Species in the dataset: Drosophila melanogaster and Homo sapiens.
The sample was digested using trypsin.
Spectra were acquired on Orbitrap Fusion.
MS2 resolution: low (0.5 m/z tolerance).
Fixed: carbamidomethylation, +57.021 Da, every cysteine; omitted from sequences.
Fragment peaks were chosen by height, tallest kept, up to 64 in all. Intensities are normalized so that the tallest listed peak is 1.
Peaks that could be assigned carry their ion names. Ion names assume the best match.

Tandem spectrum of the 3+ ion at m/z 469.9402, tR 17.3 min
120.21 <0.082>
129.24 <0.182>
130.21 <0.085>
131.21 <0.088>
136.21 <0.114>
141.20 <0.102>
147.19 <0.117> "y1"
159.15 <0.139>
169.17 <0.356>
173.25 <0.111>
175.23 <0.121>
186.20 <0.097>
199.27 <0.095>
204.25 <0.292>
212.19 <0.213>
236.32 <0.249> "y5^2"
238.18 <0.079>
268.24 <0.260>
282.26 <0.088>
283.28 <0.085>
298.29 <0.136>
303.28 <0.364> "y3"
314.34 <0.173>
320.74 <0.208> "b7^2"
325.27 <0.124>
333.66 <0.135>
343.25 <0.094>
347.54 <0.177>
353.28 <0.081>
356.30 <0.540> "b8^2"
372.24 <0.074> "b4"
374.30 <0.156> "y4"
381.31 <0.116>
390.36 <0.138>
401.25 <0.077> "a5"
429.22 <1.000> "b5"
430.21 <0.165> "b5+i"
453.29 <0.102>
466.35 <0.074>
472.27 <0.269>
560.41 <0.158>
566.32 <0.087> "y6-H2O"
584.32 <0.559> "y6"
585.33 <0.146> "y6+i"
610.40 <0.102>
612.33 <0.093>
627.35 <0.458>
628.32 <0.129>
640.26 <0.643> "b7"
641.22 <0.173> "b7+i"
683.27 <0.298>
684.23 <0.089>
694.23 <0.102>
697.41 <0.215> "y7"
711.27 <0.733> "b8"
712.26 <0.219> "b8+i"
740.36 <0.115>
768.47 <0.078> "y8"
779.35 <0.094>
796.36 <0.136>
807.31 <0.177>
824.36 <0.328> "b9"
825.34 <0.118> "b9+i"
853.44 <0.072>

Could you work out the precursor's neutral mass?
First m/z − 1.00728, then × 3: 1406.799 Da.

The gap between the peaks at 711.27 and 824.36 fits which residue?
The difference is 113.09, which corresponds to leucine or isoleucine (L/I), residue mass 113.08.

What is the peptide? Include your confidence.
RASGGPNALLPAVGK
Probability correct: 0.99
Not ruled out: none found